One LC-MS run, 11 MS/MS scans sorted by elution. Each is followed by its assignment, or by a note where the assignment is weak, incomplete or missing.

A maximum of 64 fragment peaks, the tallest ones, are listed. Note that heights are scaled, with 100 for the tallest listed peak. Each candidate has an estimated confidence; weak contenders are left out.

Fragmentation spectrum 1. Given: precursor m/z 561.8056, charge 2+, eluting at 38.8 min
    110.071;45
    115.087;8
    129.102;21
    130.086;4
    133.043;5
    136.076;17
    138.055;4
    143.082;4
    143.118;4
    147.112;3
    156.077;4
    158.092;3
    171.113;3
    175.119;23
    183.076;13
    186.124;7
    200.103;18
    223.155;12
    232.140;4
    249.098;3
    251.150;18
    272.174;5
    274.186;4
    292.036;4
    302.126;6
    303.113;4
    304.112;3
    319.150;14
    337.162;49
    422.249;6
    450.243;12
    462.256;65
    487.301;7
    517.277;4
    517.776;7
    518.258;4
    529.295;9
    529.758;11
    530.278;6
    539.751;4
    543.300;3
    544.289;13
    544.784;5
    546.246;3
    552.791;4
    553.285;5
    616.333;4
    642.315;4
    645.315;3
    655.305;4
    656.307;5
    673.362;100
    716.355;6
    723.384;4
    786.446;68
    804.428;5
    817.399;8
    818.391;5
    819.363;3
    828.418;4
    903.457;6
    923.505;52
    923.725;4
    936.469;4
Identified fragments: 110.071 = Imm-H, 143.118 = int. LG-CO, 158.092 = y1-NH3, 171.113 = int. LG, 175.119 = y1, 183.076 = b2-NH3, 200.103 = b2, 223.155 = int. HL-CO, 251.150 = int. HL, 274.186 = y2, 319.150 = b3-H2O, 337.162 = b3, 422.249 = a4, 450.243 = b4, 462.256 = y8(2+), 487.301 = y4, 517.277 = y9-H2O(2+), 517.776 = y9-NH3(2+), 553.285 = parent-NH3(2+), 673.362 = y6, 786.446 = y7, 923.505 = y8
Assignment: AQHLGENVVR
Estimated confidence: almost certain, 99%
Formula: C47H79N17O15
Termini: one end was not made by the enzyme
Order taken from the database: A1-Q2, G5-E6, N7-V8

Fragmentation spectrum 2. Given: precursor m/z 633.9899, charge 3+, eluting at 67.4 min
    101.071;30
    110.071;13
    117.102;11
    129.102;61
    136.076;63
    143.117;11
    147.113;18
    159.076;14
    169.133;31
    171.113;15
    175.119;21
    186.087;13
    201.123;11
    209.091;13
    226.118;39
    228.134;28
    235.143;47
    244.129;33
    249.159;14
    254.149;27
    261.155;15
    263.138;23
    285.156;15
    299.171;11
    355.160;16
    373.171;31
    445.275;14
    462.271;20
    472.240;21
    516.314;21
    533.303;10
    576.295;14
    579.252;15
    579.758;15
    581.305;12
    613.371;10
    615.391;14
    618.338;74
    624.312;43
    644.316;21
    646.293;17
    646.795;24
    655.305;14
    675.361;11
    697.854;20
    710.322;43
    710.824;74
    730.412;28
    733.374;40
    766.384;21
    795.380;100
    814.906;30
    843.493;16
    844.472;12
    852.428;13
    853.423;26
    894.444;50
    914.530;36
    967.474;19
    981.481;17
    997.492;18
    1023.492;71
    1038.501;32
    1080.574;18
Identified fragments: 101.071 = Imm-Q, 129.102 = y1-H2O, 136.076 = Imm-Y, 147.113 = y1, 159.076 = b2, 201.123 = y2-NH3, 254.149 = b3-H2O, 462.271 = y4, 533.303 = y5, 581.305 = y15(3+), 697.854 = y12(2+), 733.374 = y13(2+), 814.906 = y14(2+), 1080.574 = y9
Assignment: ASLYANAEYQK[+57.0215]AAPFAK
Estimated confidence: more likely than not, 70%
Close rivals: another sequence or form [less likely, 30%]

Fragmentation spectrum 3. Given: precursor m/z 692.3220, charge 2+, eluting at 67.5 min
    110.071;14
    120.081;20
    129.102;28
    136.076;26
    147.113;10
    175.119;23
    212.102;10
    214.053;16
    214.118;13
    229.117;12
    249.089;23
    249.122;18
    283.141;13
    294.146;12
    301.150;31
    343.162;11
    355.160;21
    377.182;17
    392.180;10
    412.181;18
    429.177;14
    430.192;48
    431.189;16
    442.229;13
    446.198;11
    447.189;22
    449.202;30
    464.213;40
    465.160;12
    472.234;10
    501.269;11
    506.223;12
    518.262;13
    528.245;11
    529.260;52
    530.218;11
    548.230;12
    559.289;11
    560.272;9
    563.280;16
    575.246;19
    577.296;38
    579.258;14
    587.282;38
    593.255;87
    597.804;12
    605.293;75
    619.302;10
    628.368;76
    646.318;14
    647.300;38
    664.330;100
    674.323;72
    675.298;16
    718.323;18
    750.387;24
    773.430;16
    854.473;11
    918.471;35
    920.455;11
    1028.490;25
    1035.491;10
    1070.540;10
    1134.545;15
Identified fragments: 120.081 = Imm-F, 175.119 = y1, 249.122 = a2, 773.430 = y7, 920.455 = y8, 1035.491 = y9
Assignment: EFADM[+15.9949]VNNSALR picked at isotope +1
Estimated confidence: about even, 55%
Close rivals: another sequence or form [about even, 45%]

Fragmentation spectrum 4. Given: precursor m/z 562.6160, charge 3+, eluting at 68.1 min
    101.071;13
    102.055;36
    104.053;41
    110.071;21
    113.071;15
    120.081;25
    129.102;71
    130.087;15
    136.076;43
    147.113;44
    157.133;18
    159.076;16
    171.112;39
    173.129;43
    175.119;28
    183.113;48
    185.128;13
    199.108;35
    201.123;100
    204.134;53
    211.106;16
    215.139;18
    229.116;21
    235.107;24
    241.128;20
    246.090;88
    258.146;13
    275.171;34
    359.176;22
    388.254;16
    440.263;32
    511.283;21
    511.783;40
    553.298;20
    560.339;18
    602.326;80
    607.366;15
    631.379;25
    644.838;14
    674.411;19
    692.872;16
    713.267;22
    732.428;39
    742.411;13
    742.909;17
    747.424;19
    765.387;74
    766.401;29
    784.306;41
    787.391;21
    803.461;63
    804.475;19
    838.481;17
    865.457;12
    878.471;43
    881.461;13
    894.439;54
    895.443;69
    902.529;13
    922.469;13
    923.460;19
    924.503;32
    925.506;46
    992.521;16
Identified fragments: 101.071 = a2, 102.055 = Imm-E, 129.102 = y1-H2O, 130.087 = y1-NH3, 147.113 = y1, 204.134 = y2, 560.339 = y5, 631.379 = y6, 644.838 = y13(2+), 713.267 = b8, 732.428 = y7, 784.306 = b9, 803.461 = y8, 902.529 = y9
Assignment: AGS[-18.0106]AEDAEAVATALKDGK
Estimated confidence: about even, 45%
Close rivals: AGSAE[-18.0106]DAEAVATALKDGK [less likely, 30%]; AGSAED[-18.0106]AEAVATALKDGK [less likely, 10%]; another sequence or form [less likely, 15%]

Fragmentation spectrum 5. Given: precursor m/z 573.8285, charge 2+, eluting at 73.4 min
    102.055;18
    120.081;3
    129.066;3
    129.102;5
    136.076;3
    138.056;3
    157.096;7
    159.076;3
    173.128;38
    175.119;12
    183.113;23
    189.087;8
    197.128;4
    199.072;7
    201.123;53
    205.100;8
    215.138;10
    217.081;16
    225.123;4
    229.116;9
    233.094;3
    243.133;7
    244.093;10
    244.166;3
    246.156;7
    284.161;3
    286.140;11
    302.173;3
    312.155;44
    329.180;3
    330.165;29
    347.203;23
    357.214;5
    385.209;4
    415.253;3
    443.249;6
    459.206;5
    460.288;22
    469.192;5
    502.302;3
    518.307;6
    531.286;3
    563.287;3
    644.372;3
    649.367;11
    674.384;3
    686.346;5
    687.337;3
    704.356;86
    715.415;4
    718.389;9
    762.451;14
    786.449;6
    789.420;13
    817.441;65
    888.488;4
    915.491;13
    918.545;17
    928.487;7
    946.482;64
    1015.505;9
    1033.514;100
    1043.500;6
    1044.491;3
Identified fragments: 102.055 = Imm-E, 175.119 = y1, 201.123 = a2, 229.116 = b2, 286.140 = b3, 357.214 = a4, 385.209 = b4, 649.367 = y5, 762.451 = y6, 918.545 = y8
Assignment: VEGVLPILER + a sodium ion in place of a proton (+21.982 Da) (site open)
Estimated confidence: about even, 40%
Close rivals: another sequence or form [about even, 60%]

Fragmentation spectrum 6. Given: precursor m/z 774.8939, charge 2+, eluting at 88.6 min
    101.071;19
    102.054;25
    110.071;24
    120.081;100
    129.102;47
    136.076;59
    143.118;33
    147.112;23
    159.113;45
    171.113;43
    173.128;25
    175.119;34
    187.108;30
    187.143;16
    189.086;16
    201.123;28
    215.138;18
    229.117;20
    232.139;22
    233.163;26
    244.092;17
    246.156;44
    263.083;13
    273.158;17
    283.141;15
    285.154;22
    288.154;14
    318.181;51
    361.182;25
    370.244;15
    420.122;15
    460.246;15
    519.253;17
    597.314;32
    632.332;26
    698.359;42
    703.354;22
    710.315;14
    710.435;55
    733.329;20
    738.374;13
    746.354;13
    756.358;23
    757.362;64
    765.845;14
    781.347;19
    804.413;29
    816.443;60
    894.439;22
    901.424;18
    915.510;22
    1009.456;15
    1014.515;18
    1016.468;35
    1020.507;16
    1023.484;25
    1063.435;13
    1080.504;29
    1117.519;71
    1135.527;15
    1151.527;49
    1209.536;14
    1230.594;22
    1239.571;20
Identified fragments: 101.071 = Imm-Q, 120.081 = Imm-F, 129.102 = y1-H2O, 136.076 = Imm-Y, 143.118 = a2, 147.112 = y1, 171.113 = b2, 201.123 = y2-NH3, 318.181 = b3, 361.182 = y7-NH3(2+), 738.374 = y7, 901.424 = y8, 1016.468 = y9, 1117.519 = y10, 1230.594 = y11
Assignment: VAFLTDYQSAAYAK picked at isotope +1
Estimated confidence: almost certain, 99%
Formula: C72H106N16O22
Order taken from the database: V1-A2, Q8-A13

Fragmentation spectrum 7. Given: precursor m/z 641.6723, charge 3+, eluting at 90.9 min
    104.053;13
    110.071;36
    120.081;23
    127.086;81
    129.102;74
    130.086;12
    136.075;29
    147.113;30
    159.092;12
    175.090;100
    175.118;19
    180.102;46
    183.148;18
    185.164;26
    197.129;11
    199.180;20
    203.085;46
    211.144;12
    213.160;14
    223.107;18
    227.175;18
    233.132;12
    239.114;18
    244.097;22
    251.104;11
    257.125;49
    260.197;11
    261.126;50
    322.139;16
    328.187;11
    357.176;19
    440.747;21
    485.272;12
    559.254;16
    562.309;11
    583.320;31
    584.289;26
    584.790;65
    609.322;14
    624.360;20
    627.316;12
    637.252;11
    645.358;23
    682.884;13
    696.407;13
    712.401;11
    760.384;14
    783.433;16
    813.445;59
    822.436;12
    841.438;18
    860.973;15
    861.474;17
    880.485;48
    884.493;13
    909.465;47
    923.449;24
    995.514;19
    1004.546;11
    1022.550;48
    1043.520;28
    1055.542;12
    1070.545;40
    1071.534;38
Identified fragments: 104.053 = Imm-M, 110.071 = Imm-H, 175.090 = a2, 203.085 = b2, 239.114 = y2-H2O, 257.125 = y2, 357.176 = int. ENL, 440.747 = y8(2+), 485.272 = int. LQKD, 559.254 = b5, 562.309 = y10(2+), 583.320 = y5, 682.884 = y12(2+), 696.407 = y6, 783.433 = y7, 860.973 = y15(2+), 861.474 = y15(2+) isotope, 880.485 = y8, 995.514 = y9, 1043.520 = b9
Assignment: AMENLLQKDPSINVIHT
Estimated confidence: almost certain, 99%
Formula: C83H139N23O27S
Termini: one end was not made by the enzyme
Order taken from the database: A1-M2, E3-L5, L6-Q7, N13-I15, H16-T17

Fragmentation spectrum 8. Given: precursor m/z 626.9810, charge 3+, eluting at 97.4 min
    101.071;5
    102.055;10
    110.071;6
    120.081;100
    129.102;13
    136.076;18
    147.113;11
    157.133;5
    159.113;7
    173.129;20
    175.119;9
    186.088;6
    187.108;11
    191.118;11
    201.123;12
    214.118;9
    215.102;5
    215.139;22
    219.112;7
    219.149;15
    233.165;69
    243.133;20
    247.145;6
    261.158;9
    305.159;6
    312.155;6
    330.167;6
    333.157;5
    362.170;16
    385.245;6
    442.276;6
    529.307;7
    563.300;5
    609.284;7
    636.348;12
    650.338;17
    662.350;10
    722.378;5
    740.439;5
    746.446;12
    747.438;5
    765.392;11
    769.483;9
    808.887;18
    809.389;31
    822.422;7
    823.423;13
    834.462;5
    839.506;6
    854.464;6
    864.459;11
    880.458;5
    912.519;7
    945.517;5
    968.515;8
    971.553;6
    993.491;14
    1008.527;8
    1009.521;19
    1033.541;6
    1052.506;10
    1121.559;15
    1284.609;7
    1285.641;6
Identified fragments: 101.071 = Imm-Q, 102.055 = Imm-E, 120.081 = Imm-F, 136.076 = Imm-Y, 175.119 = y1, 186.088 = int. GGA, 233.165 = a2, 261.158 = b2, 333.157 = int. GGAF, 636.348 = y5, 765.392 = y6, 808.887 = y14(2+), 809.389 = y14(2+) isotope, 864.459 = y7, 993.491 = y8, 1121.559 = y9, 1284.609 = y10
Assignment: FIGGAFYQEVEGFKER picked at isotope +2
Estimated confidence: almost certain, 99%
Formula: C88H125N21O25
Order taken from the database: F1-I2, G3-F6, G12-E15

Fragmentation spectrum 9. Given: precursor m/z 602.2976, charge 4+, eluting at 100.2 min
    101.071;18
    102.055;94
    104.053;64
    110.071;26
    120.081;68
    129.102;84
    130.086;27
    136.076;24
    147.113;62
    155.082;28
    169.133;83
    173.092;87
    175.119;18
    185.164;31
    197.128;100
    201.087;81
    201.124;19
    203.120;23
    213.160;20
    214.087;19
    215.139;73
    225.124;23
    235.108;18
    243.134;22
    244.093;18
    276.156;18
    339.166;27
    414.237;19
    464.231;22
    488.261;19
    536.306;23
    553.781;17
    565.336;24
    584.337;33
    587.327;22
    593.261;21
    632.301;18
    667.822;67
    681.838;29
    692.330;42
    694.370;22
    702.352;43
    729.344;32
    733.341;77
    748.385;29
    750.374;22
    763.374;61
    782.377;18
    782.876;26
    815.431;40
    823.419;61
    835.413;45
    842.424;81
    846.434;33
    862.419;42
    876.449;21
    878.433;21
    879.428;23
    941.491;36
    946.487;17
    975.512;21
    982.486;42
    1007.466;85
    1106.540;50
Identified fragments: 102.055 = Imm-E, 104.053 = Imm-M, 110.071 = Imm-H, 120.081 = Imm-F, 129.102 = y1-H2O, 130.086 = y1-NH3, 147.113 = y1, 173.092 = a2, 201.087 = b2, 276.156 = y2, 414.237 = int. KN[+0.9840]GL, 536.306 = y4, 632.301 = y11(2+), 667.822 = y12(2+), 729.344 = b7, 733.341 = y13(2+), 748.385 = y6, 782.876 = y14(2+), 835.413 = y7, 842.424 = b8, 941.491 = b9, 982.486 = y8
Assignment: AELDKN[+0.9840]GLVMASGHFSPDFLEK
Estimated confidence: highly likely, 95%
Formula: C107H164N26O35S
Order taken from the database: A1-E2, L3-G7, S12-H14, P17-D18, F19-L20

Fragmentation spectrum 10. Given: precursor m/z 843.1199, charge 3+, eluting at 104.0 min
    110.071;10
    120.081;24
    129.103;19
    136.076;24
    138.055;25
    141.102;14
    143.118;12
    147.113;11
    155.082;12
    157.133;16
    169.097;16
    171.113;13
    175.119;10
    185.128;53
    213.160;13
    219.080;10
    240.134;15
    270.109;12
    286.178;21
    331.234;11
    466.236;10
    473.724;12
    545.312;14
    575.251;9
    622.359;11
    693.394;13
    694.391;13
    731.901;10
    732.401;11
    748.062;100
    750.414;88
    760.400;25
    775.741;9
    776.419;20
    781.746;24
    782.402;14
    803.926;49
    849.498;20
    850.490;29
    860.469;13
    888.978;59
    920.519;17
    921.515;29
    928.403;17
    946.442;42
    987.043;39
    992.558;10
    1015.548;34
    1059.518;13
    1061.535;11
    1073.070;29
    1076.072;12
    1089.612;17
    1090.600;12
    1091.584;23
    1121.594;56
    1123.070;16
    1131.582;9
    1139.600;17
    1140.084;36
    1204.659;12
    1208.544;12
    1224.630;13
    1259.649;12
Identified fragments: 157.133 = a2, 175.119 = y1, 185.128 = b2, 270.109 = int. PN[+0.9840]G, 286.178 = b3, 731.901 = y14(2+), 732.401 = y14(2+) isotope, 748.062 = y23(3+), 760.400 = y15(2+), 781.746 = y24(3+), 803.926 = y16(2+), 860.469 = y17(2+), 888.978 = y18(2+), 921.515 = b10, 987.043 = y20(2+), 1015.548 = y21(2+), 1073.070 = y22(2+), 1121.594 = y23(2+)
Assignment: LATPN[+0.9840]GPVGLSGPAPEAAAGLAWRPR
Estimated confidence: highly likely, 90%
Formula: C113H179N33O33
Order taken from the database: L1-A2, P7-V8, P13-P25

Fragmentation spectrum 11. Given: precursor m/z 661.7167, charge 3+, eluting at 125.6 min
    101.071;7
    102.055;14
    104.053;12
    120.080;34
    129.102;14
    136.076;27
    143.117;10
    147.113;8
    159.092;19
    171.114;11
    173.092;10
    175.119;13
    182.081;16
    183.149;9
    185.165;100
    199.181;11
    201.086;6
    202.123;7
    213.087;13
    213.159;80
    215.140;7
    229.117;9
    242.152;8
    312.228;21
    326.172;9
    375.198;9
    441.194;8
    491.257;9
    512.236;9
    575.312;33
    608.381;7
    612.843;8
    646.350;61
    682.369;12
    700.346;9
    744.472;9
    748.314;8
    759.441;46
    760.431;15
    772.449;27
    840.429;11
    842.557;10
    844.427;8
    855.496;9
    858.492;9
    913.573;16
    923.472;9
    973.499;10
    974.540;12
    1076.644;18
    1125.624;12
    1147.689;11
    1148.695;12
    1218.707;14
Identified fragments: 102.055 = Imm-E, 143.117 = int. IG-CO, 171.114 = int. IG, 173.092 = int. TA, 175.119 = y1, 185.165 = a2, 201.086 = int. AE, 213.159 = b2, 215.140 = int. LT, 312.228 = b3, 375.198 = y3, 575.312 = y5, 646.350 = y6, 759.441 = y7, 858.492 = y8
Assignment: VLVIGNGLTAADVIASLAER picked at isotope +1
Estimated confidence: more likely than not, 70%
Close rivals: VLVIGN[+0.9840]GLTAADVIASLAER [less likely, 15%]

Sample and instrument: Digested with trypsin. Setup: Orbitrap Exploris 480, HCD.